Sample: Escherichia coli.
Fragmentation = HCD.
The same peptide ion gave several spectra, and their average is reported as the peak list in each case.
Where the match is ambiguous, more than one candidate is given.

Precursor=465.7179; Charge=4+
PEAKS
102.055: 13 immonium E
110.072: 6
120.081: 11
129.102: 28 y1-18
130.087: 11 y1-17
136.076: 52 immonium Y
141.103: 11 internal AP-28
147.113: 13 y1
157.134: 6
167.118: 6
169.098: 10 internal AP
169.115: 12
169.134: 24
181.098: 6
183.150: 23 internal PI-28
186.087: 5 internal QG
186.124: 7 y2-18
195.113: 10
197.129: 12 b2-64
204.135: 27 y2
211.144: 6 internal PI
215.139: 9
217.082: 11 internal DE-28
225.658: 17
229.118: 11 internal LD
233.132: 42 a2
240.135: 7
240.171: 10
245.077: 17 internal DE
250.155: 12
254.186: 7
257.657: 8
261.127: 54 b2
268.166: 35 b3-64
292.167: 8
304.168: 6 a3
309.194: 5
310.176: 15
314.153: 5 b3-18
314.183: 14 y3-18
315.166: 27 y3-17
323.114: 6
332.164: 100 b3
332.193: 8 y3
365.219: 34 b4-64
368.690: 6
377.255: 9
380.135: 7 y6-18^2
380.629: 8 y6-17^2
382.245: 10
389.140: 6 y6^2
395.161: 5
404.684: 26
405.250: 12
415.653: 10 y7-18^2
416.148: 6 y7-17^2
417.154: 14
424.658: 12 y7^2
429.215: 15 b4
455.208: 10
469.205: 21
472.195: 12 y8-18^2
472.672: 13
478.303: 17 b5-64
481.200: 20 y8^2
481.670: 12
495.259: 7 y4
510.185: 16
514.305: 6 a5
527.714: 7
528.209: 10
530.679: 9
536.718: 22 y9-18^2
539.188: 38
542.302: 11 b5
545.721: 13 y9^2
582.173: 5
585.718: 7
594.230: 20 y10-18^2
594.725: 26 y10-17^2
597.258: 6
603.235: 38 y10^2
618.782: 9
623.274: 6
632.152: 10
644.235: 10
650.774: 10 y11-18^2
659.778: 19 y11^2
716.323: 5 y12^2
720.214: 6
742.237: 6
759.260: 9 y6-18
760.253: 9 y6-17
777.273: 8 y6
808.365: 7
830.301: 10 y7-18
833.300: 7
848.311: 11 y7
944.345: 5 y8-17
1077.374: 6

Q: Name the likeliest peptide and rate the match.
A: M(ox)IAPILDEIADEYQGK + a potassium ion in place of a proton (+37.956 Da) (site open) - firm, 99%

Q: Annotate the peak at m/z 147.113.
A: m/z 147.113: y1, the last residue (K), charge 1+.

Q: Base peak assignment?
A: The ion observed at m/z 332.164 is b3. It represents the first 3 residues (MIA), charge 1+.

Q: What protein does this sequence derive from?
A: Thioredoxin 1 (trxA, P0AA25), residues 38 to 53.